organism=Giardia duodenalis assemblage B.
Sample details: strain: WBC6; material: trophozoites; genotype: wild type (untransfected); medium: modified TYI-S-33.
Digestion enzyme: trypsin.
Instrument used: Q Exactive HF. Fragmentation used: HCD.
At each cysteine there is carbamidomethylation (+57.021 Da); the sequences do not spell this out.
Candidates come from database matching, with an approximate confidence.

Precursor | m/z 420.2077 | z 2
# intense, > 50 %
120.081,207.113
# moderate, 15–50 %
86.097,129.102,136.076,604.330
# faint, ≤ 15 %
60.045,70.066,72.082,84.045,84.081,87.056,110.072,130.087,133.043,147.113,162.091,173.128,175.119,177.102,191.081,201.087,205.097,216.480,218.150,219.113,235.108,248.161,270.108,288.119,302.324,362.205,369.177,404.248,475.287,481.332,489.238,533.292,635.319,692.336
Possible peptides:
1. FGCLNTK	leaning, 70%
2. FGCINTK	doubtful, 25%
Assigned peaks (top candidate): {"Imm-F": 120.081, "Imm-L/I": 86.097, "y1-H2O": 129.102, "y6": 692.336, "y1": 147.113, "Imm-K-NH3": 84.081, "b2": 205.097, "a2": 177.102, "y1-NH3": 130.087, "Imm-N": 87.056, "y5": 635.319, "y3": 362.205, "Imm-C(cam)": 133.043, "y4": 475.287, "y2": 248.161}